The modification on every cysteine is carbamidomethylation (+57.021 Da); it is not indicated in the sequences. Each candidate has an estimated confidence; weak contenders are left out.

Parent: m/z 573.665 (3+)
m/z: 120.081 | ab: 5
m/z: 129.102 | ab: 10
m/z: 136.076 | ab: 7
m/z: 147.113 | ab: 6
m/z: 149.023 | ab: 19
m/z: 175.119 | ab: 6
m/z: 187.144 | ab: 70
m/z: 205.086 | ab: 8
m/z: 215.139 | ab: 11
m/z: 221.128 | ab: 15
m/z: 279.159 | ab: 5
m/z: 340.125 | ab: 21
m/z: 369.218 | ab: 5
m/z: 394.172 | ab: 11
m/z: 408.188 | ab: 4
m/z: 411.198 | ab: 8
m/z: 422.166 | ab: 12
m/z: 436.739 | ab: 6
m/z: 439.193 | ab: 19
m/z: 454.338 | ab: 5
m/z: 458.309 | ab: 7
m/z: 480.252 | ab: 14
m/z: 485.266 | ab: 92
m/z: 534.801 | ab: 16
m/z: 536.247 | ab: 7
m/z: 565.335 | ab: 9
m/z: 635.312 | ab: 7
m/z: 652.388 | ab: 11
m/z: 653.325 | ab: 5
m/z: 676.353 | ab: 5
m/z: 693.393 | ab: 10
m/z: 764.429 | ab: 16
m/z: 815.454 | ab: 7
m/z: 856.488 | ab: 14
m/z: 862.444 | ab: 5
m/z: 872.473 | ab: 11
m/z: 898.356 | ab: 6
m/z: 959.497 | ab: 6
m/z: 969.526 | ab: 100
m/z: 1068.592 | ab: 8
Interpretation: KVLISGSGNVAQYAALK
P(correct): 90%
Other candidates: none in contention
Formula: C77H131N21O23; Share of listed intensity explained: 13%; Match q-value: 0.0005; Organism: Phaffia rhodozyma; Stretches of unproven order: K1-I4, S5-N9, Y13-L16
Labelled peaks: 129.102: y1-H2O; 136.076: imm. Y; 147.113: y1; 454.338: b4; 565.335: y5; 693.393: y6; 764.429: y7; 856.488: b9

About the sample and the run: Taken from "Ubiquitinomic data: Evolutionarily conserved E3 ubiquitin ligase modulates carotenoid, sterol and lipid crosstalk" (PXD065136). Organism(s): Phaffia rhodozyma. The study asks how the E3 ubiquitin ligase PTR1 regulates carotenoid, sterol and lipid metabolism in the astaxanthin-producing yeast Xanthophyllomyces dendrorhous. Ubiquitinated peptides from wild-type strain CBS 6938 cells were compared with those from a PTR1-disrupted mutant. The sample: strain: CBS 6938; material: cells; time: 12 h culture; extract: K-ε-GG ubiquitin remnant peptide enrichment. Proteins were proteolysed with trypsin. MS2 spectra: HCD, acquired on Q Exactive HF-X.